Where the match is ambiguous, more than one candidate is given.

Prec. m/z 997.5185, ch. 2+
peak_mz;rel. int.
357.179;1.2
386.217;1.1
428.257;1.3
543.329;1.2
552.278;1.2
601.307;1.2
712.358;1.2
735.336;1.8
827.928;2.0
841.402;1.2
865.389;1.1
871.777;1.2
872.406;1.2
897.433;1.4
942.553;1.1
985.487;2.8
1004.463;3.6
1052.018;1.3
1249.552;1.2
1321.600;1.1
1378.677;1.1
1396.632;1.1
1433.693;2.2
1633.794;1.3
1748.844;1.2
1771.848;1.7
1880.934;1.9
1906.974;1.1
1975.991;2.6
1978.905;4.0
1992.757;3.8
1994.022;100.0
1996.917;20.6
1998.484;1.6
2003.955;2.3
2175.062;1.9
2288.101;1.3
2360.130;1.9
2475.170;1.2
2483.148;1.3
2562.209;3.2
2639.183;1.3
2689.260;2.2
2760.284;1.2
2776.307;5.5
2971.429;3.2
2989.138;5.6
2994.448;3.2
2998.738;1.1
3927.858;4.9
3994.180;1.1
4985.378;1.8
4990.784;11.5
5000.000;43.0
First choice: LPEHC(cam)VEWVTSILWPK (prob. 90%)
Modified residues: carbamidomethylation on C5
Monoisotopic mass: 1993.0132 Da
Cleavages seen: 4 of 15
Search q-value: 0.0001
Precursor neutral mass: 1993.022 Da
Order taken from the database: P2-E3, H4-E7, W8-I12, L13-K16
Peaks accounted for: 543.33 [y4], 827.93 [y13^2], 865.39 [b7], 1433.69 [b12-H2O], 1880.93 [y15], 1994.02 [parent]

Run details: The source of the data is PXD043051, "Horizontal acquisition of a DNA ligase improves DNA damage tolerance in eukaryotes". The sample was prepared from Adineta vaga. Conditions of this sample: material: whole animal soluble protein extract. The peptides come from proteins digested with trypsin. Instrument = timsTOF Pro.